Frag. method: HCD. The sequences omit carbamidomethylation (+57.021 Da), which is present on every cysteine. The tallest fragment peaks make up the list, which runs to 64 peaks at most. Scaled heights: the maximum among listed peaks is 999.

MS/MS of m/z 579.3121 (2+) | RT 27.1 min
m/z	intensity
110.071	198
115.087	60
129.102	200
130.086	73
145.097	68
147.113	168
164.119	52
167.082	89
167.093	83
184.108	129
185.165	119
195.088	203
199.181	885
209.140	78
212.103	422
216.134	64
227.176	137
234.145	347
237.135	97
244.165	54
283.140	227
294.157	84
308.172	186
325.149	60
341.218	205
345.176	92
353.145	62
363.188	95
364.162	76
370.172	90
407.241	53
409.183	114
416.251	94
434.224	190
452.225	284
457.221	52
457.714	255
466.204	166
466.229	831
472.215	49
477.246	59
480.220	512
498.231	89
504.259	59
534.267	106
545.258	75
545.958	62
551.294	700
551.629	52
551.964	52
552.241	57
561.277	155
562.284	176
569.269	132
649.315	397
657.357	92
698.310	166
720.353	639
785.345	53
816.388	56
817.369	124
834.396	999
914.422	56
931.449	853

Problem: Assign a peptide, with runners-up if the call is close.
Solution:
1. LIPNASQAESK, probability 0.99

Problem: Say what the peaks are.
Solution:
m/z 129.102: y1-H2O
m/z 130.086: y1-NH3
m/z 147.113: y1
m/z 184.108: internal PN-CO
m/z 199.181: a2
m/z 212.103: internal PN
m/z 216.134: y2-H2O
m/z 227.176: b2
m/z 234.145: y2
m/z 283.140: internal PNA
m/z 345.176: y3-H2O
m/z 363.188: y3
m/z 370.172: internal PNAS
m/z 434.224: y4
m/z 457.221: y9-H2O++
m/z 457.714: y9-NH3++
m/z 466.229: y9++
m/z 498.231: internal PNASQ
m/z 545.258: y5-NH3
m/z 562.284: y5
m/z 569.269: internal PNASQA
m/z 649.315: y6
m/z 720.353: y7
m/z 816.388: y8-H2O
m/z 817.369: y8-NH3
m/z 834.396: y8
m/z 914.422: y9-NH3
m/z 931.449: y9

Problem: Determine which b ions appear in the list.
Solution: b2.